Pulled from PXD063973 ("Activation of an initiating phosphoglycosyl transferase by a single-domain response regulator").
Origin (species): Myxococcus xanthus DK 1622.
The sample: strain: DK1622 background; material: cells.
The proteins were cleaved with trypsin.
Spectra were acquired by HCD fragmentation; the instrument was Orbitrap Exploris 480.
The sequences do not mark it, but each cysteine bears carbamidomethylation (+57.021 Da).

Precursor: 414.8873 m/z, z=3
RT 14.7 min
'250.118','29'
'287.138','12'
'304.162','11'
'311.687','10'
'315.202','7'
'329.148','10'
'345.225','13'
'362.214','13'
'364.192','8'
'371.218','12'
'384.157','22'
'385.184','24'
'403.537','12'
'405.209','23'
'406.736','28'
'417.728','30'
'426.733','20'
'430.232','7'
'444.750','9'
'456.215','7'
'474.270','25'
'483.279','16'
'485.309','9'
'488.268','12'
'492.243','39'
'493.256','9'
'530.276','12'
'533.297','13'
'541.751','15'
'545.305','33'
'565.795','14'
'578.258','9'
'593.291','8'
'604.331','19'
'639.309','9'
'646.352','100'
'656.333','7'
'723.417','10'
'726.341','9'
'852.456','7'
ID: NYIETHGIAPK (almost certain, 99%)
Mods: none
Calculated mass: 1241.6404 Da
Mass error: -0.3 ppm
Explained intensity: 27%
Protein match: DNA topoisomerase (ATP-hydrolyzing) (MXAN_2483, Q1D9H0)
Species: Myxococcus xanthus
Precursor neutral mass: 1241.640 Da
Assignments:
417.728 → y8-H2O++
250.118 → a2+
474.270 → y9-H2O++
426.733 → y8++
483.279 → y9++
362.214 → y7++
723.417 → y7+
311.687 → y6++
485.309 → y5+
852.456 → y8+
315.202 → y3+
456.215 → b8-NH3++